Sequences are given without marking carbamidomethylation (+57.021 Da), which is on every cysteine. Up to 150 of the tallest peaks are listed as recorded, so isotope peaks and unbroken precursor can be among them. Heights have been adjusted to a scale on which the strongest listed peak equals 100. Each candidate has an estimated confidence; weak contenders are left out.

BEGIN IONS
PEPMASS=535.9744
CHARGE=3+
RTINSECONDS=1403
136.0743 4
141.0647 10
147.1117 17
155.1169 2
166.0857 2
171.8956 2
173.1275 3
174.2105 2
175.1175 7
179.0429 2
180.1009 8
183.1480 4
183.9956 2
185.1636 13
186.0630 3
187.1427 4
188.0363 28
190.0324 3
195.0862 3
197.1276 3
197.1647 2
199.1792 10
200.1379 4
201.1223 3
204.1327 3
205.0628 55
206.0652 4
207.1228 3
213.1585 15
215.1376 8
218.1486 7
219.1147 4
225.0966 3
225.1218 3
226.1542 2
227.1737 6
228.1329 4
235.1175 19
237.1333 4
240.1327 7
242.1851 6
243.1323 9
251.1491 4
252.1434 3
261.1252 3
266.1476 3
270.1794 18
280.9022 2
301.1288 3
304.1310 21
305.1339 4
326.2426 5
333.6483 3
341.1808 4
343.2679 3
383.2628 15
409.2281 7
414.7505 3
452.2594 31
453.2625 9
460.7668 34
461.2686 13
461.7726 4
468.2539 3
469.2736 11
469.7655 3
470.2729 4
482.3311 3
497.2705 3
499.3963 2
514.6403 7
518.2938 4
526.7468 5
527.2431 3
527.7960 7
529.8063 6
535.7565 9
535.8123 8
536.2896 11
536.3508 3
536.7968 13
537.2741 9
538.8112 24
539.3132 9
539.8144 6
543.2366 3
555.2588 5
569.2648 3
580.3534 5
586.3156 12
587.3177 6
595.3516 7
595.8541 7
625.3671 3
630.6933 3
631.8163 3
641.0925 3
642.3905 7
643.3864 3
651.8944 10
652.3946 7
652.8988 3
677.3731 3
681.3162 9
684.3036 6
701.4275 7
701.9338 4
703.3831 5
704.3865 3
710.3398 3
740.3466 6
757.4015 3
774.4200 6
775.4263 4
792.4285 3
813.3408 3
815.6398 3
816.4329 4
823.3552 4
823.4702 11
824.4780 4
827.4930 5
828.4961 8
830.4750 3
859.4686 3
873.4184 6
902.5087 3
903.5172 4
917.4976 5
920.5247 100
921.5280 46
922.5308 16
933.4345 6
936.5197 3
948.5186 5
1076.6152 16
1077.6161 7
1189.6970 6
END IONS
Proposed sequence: GM[Oxidation]VIIK[Formyl]PGSVKPHAK (fairly high)
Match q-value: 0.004
Source protein: Elongation factor Tu (tuf, A5FIJ9)
Protein positions: 291-305
Fragment matches: b2-CH4SO (141.0647) | y1 (147.1117) | internal VI-CO (185.1636) | internal II-CO (199.1792) | y2-H2O (200.1379) | y2-NH3 (201.1223) | b2 (205.0628) | b2 13C (206.0652) | internal PH-CO (207.1228) | internal VI (213.1585) | y2 (218.1486) | internal KP (226.1542) | internal II (227.1737) | internal PH (235.1175) | b3-CH4SO (240.1327) | internal IK[Formyl]-CO (242.1851) | internal IK[Formyl] (270.1794) | b3 (304.1310) | b3 13C (305.1339) | internal VII (326.2426) | internal PGSV (341.1808) | internal IIK[Formyl] (383.2628) | y4 (452.2594) | y4 13C (453.2625) | y9++ (460.7668) | y9++ 13C (461.2686) | y9++ 13C2 (461.7726) | internal PGSVK (469.2736) | internal PGSVK 13C (470.2729) | internal VIIK[Formyl] (482.3311) | p-CH4SO+++ (514.6403) | y10-H2O++ (529.8063) | y10++ (538.8112) | y10++ 13C (539.3132) | y10++ 13C2 (539.8144) | y5 (580.3534) | y11++ (595.3516) | y11++ 13C (595.8541) | y12++ (651.8944) | y12++ 13C (652.3946) | y12++ 13C2 (652.8988) | y13++ (701.4275) | y13++ 13C (701.9338) | y8 (823.4702) | y8 13C (824.4780) | y9-H2O (902.5087) | y9-H2O 13C (903.5172) | y9 (920.5247) | y9 13C (921.5280) | y9 13C2 (922.5308) | y10 (1076.6152) | y10 13C (1077.6161) | y11 (1189.6970)

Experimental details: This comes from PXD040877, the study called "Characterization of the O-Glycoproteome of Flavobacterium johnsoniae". The origin of the sample is Flavobacterium johnsoniae UW101. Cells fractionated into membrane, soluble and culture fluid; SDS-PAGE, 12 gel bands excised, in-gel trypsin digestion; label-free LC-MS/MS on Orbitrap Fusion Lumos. Sample details: strain: UW101; material: soluble fraction; extract: SDS-PAGE gel bands, trypsin digest. Protein digestion was performed with trypsin. The mass spectrometer used for acquisition was Orbitrap Fusion Lumos.